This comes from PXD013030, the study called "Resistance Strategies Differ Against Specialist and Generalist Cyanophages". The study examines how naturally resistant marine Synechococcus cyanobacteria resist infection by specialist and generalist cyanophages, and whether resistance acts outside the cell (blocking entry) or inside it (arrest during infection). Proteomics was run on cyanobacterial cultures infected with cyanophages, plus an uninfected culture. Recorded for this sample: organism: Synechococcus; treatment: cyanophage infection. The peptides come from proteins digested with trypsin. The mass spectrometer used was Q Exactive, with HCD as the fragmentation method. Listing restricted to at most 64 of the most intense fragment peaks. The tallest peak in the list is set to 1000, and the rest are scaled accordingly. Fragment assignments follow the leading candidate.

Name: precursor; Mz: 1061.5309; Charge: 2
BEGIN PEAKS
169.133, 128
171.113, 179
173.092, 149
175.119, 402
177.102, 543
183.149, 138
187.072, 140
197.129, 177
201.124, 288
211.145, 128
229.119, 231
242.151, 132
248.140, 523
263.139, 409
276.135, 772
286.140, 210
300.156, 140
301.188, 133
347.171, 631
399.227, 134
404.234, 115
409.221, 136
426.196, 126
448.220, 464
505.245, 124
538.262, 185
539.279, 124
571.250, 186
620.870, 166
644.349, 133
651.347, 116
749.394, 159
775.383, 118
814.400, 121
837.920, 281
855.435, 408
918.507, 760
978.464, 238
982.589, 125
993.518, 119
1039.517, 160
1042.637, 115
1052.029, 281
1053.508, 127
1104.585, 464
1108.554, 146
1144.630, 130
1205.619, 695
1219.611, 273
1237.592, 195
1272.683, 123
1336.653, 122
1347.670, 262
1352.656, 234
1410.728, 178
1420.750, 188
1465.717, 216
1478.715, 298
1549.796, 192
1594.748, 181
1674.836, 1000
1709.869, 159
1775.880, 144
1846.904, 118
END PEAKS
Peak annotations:
m/z 1674.836: y14
m/z 276.135: b2
m/z 918.507: y8
m/z 347.171: b3
m/z 177.102: a1
m/z 248.140: a2
m/z 448.220: b4
m/z 1104.585: y9
m/z 175.119: y1
m/z 1478.715: y12
m/z 837.920: y14(2+)
m/z 1219.611: y10
m/z 1347.670: y11
m/z 538.262: y4
m/z 171.113: int GL
m/z 197.129: int PV
m/z 173.092: int AT
m/z 1775.880: y15
m/z 409.221: y3
m/z 169.133: int PV-CO
m/z 1846.904: y16
m/z 775.383: b7
m/z 651.347: y5
First choice: [Carbamidomethyl]-FAATPVMQDWPGLIEAYR
Match confidence: 75%
Also possible: none found
Observed mass: 2121.047 Da